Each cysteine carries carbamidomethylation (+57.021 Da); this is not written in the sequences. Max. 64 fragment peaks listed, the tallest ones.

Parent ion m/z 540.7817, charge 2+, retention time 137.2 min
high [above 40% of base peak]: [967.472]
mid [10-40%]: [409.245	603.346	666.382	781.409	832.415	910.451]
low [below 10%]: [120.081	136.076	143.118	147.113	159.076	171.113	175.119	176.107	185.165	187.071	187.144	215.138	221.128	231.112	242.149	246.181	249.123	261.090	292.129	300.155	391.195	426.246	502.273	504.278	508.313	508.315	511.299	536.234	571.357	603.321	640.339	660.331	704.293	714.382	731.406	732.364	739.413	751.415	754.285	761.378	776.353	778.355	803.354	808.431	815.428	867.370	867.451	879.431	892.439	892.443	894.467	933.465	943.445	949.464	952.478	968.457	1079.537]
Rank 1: IGEDGTVYVK (confidence 0.99)
Elemental formula: C48H77N11O17
Matched intensity: 55%
Bond coverage: 8 of 9
Observed mass: 1079.549 Da
Order not fixed by the main ion series: G5-T6
Assigned peaks:
136.076  imm. Y
143.118  a2
147.113  y1
159.076  GT internal
171.113  b2
187.071  GE internal
246.181  y2
300.155  b3
409.245  y3
508.313  y4
666.382  y6
781.409  y7
892.443  y8-H2O
910.451  y8
949.464  y9-H2O
967.472  y9

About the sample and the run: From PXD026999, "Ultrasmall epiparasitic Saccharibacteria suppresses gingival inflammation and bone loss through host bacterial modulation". Sample species: Schaalia odontolytica. Sample conditions: material: cell wall; medium: brain heart infusion (BHI) broth; time: 24 h growth; extract: mutanolysin-released cell wall proteins. The protease here was trypsin. The instrument was Orbitrap Fusion.